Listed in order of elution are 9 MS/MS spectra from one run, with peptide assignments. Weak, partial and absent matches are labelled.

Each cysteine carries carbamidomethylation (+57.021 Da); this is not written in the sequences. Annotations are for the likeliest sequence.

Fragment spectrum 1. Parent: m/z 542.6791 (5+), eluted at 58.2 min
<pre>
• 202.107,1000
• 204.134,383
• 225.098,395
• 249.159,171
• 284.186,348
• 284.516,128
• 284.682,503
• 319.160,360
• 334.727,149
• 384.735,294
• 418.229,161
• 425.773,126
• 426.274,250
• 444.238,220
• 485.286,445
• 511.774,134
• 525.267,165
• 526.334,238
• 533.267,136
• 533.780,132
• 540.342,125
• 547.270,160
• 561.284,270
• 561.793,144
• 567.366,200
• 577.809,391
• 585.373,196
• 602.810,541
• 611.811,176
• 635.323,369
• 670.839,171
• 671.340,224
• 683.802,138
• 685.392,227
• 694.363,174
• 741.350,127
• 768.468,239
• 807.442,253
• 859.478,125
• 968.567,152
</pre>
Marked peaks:
mz,ion
204.134,y2
319.160,y3
418.229,y4
547.270,y5
577.809,y11(2+)
635.323,y12(2+)
670.839,y13(2+)
525.267,y24(5+)
225.098,b2
444.238,b8(2+)
561.284,b10(2+)
611.811,b11(2+)
602.810,b11-H2O(2+)
671.340,y13(2+) 13C
Possible sequences:
- SHIEIIHGYATFADGPRPTVEVN[Deamidated]GK, probable, 90%
Elemental formula: C121H185N33O38; Intensity explained: 39%; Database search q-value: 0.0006

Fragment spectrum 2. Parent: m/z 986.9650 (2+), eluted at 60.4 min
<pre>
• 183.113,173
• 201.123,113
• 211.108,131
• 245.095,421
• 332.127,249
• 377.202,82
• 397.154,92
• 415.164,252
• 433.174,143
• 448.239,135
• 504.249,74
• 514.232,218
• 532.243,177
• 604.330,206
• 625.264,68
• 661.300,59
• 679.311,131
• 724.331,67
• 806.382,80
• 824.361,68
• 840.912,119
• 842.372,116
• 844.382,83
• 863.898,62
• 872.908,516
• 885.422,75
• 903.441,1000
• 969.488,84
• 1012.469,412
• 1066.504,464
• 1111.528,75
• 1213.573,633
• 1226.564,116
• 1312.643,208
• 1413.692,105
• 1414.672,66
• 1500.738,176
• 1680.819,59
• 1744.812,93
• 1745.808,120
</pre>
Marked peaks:
mz,ion
377.202,y3
448.239,y4
604.330,y6
806.382,y8
903.441,y9
1066.504,y10
1213.573,y11
1312.643,y12
1413.692,y13
1744.812,y16
872.908,y16(2+)
885.422,y9-H2O
1680.819,y16-CH4SO
840.912,y16-CH4SO(2+)
863.898,y16-H2O(2+)
211.108,b2-H2O
201.123,a2
245.095,int(PM[Oxidation])
332.127,int(PM[Oxidation]S)
433.174,int(PM[Oxidation]ST)
532.243,int(PM[Oxidation]STV)
679.311,int(PM[Oxidation]STVF)
1745.808,y16 13C
Possible sequences:
- [Acetyl]-SVPM[Oxidation]STVFYPSDGVATEK, favoured, 80%
- [Acetyl]-SVP[Oxidation]MSTVFYPSDGVATEK, outside chance, 5%
These differ only in where the modification sits.

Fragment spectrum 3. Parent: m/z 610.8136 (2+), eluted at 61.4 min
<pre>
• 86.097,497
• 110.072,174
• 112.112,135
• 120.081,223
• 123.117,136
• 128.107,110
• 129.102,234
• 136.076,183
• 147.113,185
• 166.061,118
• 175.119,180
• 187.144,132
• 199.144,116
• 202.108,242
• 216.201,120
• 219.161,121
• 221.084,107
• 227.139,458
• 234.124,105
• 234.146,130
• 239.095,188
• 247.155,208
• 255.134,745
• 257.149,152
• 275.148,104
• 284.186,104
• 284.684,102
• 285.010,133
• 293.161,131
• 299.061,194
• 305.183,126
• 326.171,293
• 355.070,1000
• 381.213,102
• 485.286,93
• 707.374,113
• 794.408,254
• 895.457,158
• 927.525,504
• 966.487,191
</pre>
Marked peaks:
mz,ion
147.113,y1
234.146,y2
305.183,y3
707.374,y7
794.408,y8
895.457,y9
966.487,y10
255.134,b2
326.171,b3
129.102,y1-H2O
112.112,a1
227.139,a2
86.097,immonium L/I
Possible sequences:
- [Delta:H(2)C(2)]-IDATSASMLASK, favoured, 80%

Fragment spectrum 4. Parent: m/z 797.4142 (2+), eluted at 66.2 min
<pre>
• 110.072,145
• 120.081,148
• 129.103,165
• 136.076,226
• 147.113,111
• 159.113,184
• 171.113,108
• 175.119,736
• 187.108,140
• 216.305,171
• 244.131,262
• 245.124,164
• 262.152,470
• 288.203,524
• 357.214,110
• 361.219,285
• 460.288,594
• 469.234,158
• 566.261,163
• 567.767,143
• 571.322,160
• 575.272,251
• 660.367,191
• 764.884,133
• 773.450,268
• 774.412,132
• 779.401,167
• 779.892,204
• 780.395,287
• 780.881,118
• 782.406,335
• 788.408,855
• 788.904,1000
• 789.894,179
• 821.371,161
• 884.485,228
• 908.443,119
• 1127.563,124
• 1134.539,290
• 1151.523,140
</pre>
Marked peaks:
mz,ion
175.119,y1
262.152,y2
361.219,y3
460.288,y4
660.367,y6
773.450,y7
187.108,b2
244.131,b3
357.214,b4
821.371,b8
1134.539,b11
245.124,y2-NH3
571.322,y5-H2O
575.272,y10-NH3(2+)
159.113,a2
788.408,p-H2O(2+)
788.904,p-NH3(2+)
171.113,int(GL)
Possible sequences:
- SVGLANQELAEVVSR with a sodium ion in place of a proton (+21.982 Da) (unlocalised), probable, 90%

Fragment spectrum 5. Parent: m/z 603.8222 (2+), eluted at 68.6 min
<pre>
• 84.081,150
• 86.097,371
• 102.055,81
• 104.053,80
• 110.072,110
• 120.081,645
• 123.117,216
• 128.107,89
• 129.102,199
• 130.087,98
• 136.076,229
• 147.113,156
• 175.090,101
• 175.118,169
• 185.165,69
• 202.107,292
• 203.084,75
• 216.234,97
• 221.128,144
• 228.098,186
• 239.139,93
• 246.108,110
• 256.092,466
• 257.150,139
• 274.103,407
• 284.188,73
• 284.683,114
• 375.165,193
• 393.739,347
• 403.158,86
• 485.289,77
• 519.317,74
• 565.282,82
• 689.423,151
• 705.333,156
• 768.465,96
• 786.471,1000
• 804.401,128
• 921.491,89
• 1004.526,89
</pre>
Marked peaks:
mz,ion
147.113,y1
519.317,y5
689.423,y7
786.471,y8
393.739,y8(2+)
274.103,b3
129.102,y1-H2O
130.087,y1-NH3
768.465,y8-H2O
256.092,b3-H2O
403.158,b4-H2O
246.108,a3
84.081,immonium K-NH3
86.097,immonium L/I
120.081,immonium F
Possible sequences:
- DGTFPGLTGTLK, probable, 90%
Elemental formula: C54H87N13O18; Intensity explained: 58%; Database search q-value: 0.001

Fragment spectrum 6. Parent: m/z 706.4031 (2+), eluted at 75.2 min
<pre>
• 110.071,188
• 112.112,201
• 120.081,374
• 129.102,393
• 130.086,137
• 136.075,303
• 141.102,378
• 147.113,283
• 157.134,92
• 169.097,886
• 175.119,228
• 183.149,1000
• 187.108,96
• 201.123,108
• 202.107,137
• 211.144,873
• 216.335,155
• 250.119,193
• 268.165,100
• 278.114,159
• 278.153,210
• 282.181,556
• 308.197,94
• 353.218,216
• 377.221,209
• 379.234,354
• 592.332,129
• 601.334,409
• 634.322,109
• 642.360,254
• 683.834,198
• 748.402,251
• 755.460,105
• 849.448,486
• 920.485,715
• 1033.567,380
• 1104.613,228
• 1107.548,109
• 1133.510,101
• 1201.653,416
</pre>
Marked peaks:
mz,ion
147.113,y1
278.153,y2
377.221,y3
748.402,y7
849.448,y8
920.485,y9
1033.567,y10
1104.613,y11
1201.653,y12
601.334,y12(2+)
211.144,b2
308.197,b3
379.234,b4
129.102,y1-H2O
130.086,y1-NH3
592.332,y12-H2O(2+)
112.112,a1
183.149,a2
141.102,int(AP-CO)
169.097,int(AP)
201.123,int(TV)
282.181,int(PAL)
353.218,int(APAL)
Possible sequences:
- [Delta:H(2)C(2)]-LAPALATGNTVVMK, probable, 85%
Intensity explained: 75%; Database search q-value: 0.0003

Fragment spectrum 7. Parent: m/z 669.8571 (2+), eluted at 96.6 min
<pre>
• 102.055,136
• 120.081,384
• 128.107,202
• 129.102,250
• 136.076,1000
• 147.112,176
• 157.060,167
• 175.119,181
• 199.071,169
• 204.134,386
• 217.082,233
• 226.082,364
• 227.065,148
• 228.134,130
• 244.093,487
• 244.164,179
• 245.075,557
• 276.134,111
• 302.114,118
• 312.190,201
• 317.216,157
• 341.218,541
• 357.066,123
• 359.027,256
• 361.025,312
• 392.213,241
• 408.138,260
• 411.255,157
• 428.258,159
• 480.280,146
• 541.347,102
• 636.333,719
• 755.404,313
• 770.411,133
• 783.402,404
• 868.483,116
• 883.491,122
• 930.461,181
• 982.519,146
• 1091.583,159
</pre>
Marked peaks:
mz,ion
147.112,y1
204.134,y2
317.216,y3
480.280,y4
755.404,y6
868.483,y7
982.519,y8
244.093,b2
129.102,y1-H2O
226.082,b2-H2O
227.065,b2-NH3
102.055,a1
341.218,int(LNI)
120.081,immonium F
136.076,immonium Y
Possible sequences:
- [Acetyl]-SNLNIFQYIGK, favoured, 80%

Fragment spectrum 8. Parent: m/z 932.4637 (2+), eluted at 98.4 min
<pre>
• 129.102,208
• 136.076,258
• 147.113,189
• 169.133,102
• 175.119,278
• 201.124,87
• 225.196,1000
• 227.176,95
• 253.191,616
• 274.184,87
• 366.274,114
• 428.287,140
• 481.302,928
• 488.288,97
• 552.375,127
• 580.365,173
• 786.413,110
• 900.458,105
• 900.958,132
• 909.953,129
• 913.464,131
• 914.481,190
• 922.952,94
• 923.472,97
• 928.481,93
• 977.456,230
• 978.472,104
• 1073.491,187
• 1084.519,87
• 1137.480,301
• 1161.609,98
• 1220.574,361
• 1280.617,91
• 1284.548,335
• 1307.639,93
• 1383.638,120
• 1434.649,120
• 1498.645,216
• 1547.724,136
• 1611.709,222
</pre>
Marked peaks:
mz,ion
175.119,y1
274.184,y2
977.456,y8
1137.480,y9
1284.548,y10
1383.638,y11
1498.645,y12
1611.709,y13
253.191,b2
366.274,b3
481.302,b4
580.365,b5
1073.491,y9-CH4SO
1434.649,y12-CH4SO
1547.724,y13-CH4SO
225.196,a2
552.375,a5
900.458,p-CH4SO(2+)
923.472,p-H2O(2+)
227.176,int(IL)
900.958,p-CH4SO(2+) 13C
Possible sequences:
- [Delta:H(2)C(2)]-LILDVFCGSQM[Oxidation]HFVR, favoured, 80%
- [Delta:H(2)C(2)]-LILDVFCGSQMH[Oxidation]FVR, outside chance, 5%
These differ only in where the modification sits.

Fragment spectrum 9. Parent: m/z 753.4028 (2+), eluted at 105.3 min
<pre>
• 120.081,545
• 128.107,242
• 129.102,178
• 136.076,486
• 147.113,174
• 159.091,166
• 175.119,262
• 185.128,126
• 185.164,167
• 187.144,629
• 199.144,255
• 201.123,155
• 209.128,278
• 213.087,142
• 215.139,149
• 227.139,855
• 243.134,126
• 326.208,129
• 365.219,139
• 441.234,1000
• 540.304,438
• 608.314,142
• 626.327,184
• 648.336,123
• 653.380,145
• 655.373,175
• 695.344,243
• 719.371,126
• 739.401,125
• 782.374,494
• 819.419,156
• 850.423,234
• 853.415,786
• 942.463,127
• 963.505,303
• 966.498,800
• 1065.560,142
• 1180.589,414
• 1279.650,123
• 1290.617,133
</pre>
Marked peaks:
mz,ion
175.119,y1
608.314,y5
695.344,y6
782.374,y7
853.415,y8
966.498,y9
1065.560,y10
1180.589,y11
1279.650,y12
227.139,b2
326.208,b3
441.234,b4
540.304,b5
653.380,b6
209.128,b2-H2O
128.107,a1
199.144,a2
185.128,int(IA)
120.081,immonium F
Possible sequences:
- [Acetyl]-LAVDVIASSFGQTR, probable, 85%
Elemental formula: C66H108N18O22; Intensity explained: 64%; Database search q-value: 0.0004

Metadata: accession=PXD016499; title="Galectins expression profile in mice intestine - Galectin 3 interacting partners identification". The sample under study is from Mus musculus. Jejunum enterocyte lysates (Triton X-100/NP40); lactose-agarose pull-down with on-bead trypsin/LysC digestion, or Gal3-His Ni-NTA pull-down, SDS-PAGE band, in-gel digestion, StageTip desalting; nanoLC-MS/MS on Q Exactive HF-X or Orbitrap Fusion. Recorded for this sample: strain: C57BL/6; material: jejunum enterocytes. Proteins were subjected to digestion with trypsin. These are HCD spectra.